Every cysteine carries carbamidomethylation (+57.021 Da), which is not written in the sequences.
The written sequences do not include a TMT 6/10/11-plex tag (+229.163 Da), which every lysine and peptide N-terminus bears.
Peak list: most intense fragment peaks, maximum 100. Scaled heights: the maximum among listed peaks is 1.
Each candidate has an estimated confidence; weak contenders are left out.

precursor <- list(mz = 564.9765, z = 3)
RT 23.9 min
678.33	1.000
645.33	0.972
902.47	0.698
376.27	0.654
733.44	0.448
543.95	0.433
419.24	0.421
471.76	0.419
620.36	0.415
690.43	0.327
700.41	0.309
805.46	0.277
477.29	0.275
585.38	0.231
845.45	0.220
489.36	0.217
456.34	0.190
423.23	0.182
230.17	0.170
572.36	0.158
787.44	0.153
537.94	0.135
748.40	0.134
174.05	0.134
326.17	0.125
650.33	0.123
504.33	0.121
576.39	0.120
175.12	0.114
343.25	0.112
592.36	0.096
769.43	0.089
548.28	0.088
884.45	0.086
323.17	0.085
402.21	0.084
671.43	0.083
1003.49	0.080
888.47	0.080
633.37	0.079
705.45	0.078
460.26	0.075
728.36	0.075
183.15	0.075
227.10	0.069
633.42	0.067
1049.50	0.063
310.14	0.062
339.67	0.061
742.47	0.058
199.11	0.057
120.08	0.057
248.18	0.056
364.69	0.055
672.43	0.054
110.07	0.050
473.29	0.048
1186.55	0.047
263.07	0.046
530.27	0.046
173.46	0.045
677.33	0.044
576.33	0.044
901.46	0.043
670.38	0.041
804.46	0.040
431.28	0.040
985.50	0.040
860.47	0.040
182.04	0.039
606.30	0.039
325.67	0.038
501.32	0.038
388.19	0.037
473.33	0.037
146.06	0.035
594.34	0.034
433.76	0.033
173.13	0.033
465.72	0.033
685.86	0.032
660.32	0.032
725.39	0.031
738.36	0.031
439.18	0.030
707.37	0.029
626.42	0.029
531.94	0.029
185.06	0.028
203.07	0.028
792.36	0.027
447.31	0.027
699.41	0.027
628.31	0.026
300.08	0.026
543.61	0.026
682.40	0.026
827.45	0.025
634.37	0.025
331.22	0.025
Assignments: 230.17 -> whole tag; 326.17 -> internal PLD; 331.22 -> b1; 376.27 -> y1; 460.26 -> b2; 489.36 -> y2; 576.39 -> y3; 633.42 -> y4; 650.33 -> a3; 660.32 -> b3-H2O; 672.43 -> y5-H2O; 678.33 -> b3; 690.43 -> y5; 787.44 -> y6-H2O; 805.46 -> y6; 860.47 -> a5; 888.47 -> b5; 1003.49 -> b6; 1186.55 -> b9-H2O
Hits:
1) TEW[+31.9898]PLDGGSIK (very likely, 90%)
Modifications: dioxidation on W3
Explained intensity: 29%
Source protein: Copper acquisition factor BIM1-like domain-containing protein (CTHT_0074010, G0SI03)
Species: Chaetomium thermophilum
Measured neutral mass: 1691.908 Da
Order not fixed by the main ion series: P4-L5

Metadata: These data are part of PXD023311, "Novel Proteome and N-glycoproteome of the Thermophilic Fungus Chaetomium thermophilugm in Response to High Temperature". The biological source of the sample is Thermochaetoides thermophila. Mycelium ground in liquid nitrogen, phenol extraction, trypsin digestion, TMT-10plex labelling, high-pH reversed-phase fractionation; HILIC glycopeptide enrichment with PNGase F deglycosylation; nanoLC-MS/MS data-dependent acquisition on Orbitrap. Experimental condition: strain: CGMCC 3.17990; material: mycelium; medium: CCM medium; time: 3 days growth; temperature: 30, 50 and 55 °C mixed in one TMT set; fraction: 2. Proteins were digested with trypsin. Instrument: Q Exactive Plus (fragmentation by HCD).